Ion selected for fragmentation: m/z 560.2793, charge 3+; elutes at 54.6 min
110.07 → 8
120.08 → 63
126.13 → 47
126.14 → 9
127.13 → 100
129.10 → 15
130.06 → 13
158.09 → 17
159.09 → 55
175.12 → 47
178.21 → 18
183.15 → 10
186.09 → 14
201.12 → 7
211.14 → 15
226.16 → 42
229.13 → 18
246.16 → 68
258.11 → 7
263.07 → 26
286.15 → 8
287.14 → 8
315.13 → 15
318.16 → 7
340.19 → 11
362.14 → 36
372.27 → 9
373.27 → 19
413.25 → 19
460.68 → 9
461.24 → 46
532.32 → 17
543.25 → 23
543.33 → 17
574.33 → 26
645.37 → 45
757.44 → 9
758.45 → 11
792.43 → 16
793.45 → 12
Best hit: M(ox)DVPLEWFALSAGAR [0.99]
PTMs: oxidation on M1; Molecular formula: C76H115N19O22S; Bond coverage: 8 of 14; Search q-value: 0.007; From protein: biotin carboxylase (KCV87_34620, A0AA45R489); Taxon: Actinosynnema pretiosum; Precursor neutral mass: 1677.816 Da; Order not shown by the fragments: M1-D2, P4-W7, S11-G13
Interpreted peaks:
175.12  y1
246.16  y2
461.24  y5
574.33  y6
645.37  y7
792.43  y8
263.07  b2
362.14  b3
158.09  y1-NH3
229.13  y2-NH3
286.15  y3-NH3
183.15  internal-PL-CO
201.12  internal-LS
211.14  internal-PL
287.14  internal-SAGA
120.08  immonium F
159.09  immonium W

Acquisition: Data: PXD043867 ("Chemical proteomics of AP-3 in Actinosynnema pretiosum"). The sample material stems from Actinosynnema pretiosum. Experimental condition: strain: ATCC 31280; material: mycelium cell lysate; genotype: wild type; extract: photoaffinity probe pull-down, streptavidin enrichment; tmt mix: dead-YNE control probe (126) and QG-YNE AP-3 probe (127). Enzymatic digestion was performed using trypsin. The measurements used Orbitrap Fusion Lumos as the mass spectrometer and HCD for fragmentation.